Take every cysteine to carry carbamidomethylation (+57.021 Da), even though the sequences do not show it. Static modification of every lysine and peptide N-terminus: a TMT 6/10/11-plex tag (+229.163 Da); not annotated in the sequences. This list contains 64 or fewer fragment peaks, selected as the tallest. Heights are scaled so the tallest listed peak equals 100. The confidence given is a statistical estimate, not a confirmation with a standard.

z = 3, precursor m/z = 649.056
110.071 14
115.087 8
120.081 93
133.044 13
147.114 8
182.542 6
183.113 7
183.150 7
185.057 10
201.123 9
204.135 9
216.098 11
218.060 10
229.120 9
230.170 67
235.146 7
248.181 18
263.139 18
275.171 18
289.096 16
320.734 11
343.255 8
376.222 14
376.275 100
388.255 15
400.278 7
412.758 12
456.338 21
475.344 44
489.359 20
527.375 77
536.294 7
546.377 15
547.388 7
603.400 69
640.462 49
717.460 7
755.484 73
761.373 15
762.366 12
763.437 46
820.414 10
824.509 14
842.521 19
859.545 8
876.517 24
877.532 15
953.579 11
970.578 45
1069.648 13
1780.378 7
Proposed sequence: LIAIDSQVLCGAVK
ID confidence: confident, 99%
PTMs: only the fixed ones; Intensity explained: 65%; Cleavages seen: 13 of 13; Protein's organism: Homo sapiens; Precursor neutral mass: 1944.146 Da
Assigned peaks:
376.275 y1
475.344 y2
546.377 y3
603.400 y4
763.437 y5
876.517 y6
343.255 b1
456.338 b2
527.375 b3
640.462 b4
755.484 b5
842.521 b6
970.578 b7
1069.648 b8
824.509 b6-H2O
201.123 internal ID-CO
216.098 internal SQ
218.060 internal CG
229.120 internal ID
289.096 internal CGA
133.044 immonium C(cam)
230.170 cleaved tag

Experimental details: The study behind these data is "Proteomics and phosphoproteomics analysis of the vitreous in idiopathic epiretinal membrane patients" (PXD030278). The sample derives from Homo sapiens. The study characterizes the vitreous proteome and phosphoproteome of patients with idiopathic epiretinal membrane, compared with patients with idiopathic macular hole as controls, to find fibrosis-related biomarkers and therapeutic targets. Samples were TMT-labelled and pooled, with parallel reaction monitoring used for verification. The digesting enzyme was trypsin. Instrument and fragmentation method: Orbitrap Exploris 480, HCD.